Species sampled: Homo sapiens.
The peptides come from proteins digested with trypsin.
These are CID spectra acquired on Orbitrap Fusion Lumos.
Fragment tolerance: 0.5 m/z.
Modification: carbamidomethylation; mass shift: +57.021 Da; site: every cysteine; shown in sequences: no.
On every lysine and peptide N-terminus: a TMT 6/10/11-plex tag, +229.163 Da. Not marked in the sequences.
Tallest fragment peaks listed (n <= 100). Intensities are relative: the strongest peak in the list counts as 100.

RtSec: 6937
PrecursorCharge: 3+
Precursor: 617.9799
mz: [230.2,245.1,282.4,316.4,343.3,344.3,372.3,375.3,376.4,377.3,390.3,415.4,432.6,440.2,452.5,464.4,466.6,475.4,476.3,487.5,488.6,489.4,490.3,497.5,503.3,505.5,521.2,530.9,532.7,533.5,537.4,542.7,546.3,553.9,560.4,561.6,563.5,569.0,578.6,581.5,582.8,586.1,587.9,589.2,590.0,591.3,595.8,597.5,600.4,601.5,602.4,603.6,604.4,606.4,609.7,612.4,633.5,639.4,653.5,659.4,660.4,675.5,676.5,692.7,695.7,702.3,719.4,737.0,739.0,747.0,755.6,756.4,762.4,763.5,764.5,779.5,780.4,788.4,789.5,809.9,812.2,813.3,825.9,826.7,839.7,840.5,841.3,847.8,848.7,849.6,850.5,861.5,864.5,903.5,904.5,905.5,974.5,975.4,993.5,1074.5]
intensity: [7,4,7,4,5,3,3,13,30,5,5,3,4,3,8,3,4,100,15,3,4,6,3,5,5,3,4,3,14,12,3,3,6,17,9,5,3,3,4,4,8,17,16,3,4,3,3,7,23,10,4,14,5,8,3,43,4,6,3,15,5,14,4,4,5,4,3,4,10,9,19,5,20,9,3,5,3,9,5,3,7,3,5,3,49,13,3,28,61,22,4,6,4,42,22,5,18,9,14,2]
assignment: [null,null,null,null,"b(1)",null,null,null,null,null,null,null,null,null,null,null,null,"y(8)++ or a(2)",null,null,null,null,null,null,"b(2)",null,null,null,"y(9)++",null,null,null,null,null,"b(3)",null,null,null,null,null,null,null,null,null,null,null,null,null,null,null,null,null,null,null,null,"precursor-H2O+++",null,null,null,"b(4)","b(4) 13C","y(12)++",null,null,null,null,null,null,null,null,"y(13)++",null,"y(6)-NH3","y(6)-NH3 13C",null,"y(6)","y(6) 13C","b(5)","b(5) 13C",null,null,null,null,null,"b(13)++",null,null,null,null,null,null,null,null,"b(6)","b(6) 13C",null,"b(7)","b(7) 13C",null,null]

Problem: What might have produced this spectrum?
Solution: ICGVEDAVSEMTRR (99%)

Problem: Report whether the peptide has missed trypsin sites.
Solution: Yes, 1; the enzyme did not cut after R13.

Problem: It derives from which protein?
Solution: Phosphoserine phosphatase (PSPH, P78330), residues 37 to 50.

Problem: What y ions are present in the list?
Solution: y6, y9, y12 and y13.

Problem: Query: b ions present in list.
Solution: b1, b2, b3, b4, b5, b6, b7 and b13.